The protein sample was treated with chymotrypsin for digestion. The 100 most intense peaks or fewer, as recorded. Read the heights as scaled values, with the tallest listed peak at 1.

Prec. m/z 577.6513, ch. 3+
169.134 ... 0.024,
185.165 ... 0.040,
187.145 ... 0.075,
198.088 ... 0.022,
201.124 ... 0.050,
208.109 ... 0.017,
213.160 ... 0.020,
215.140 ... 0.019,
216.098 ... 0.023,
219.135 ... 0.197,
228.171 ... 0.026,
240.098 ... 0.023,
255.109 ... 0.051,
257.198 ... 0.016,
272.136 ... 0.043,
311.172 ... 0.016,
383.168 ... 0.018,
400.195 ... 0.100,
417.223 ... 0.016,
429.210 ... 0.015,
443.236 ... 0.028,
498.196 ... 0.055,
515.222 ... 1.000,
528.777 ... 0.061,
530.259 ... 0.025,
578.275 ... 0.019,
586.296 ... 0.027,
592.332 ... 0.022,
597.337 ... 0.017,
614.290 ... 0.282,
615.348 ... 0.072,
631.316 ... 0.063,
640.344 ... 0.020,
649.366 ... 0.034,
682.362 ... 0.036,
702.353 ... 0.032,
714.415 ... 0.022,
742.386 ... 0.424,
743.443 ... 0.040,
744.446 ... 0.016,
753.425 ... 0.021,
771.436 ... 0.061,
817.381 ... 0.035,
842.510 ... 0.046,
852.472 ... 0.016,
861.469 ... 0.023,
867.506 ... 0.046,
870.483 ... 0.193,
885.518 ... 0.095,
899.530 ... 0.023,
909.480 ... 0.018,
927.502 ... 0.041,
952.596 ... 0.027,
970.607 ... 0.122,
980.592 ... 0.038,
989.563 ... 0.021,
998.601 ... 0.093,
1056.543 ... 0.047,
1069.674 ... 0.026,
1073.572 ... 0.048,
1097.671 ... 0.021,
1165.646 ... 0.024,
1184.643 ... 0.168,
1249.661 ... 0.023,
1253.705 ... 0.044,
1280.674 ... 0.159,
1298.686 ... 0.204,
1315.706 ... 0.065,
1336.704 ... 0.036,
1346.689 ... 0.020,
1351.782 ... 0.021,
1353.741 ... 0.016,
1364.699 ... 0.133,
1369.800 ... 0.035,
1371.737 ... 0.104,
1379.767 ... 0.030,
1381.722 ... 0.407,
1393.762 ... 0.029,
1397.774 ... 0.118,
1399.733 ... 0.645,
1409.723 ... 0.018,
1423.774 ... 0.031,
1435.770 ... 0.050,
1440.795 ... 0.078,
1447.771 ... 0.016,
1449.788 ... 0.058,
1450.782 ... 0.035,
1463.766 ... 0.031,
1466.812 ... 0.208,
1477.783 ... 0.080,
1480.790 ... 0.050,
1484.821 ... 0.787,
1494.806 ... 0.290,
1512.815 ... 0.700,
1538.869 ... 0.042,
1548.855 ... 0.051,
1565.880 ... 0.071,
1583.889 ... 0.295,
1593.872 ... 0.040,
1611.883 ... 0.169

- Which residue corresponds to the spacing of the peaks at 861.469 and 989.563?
  With a residue mass of 128.095, lysine (K) matches the gap of 128.094.

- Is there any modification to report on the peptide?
  No, nothing to report.

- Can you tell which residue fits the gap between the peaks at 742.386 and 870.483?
  Delta = 128.097; match: lysine (K) (residue mass 128.095).

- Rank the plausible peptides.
  1. DRQDVKKGEKNTIVT	confident

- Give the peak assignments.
  int. IV-CO at 185.165; int. TI-CO at 187.145; int. NT-H2O at 198.088; y2-H2O at 201.124; int. IV at 213.160; int. TI at 215.140; int. NT at 216.098; y2 at 219.135; int. VK at 228.171; b2-NH3 at 255.109; int. KK at 257.198; b2 at 272.136; b3-NH3 at 383.168; b3 at 400.195; int. GEKN at 429.210; b4-NH3 at 498.196; b4 at 515.222; b9^2 at 528.777; a5 at 586.296; b5 at 614.290; b6 at 742.386; b7-H2O at 852.472; y8 at 861.469; b7 at 870.483; b8 at 927.502; y9 at 989.563; b9 at 1056.543; b10 at 1184.643; b11-H2O at 1280.674; b11 at 1298.686; a12 at 1371.737; b12-H2O at 1381.722; b12 at 1399.733; a13 at 1484.821; b13-H2O at 1494.806; b13 at 1512.815; a14 at 1583.889; b14-H2O at 1593.872; b14 at 1611.883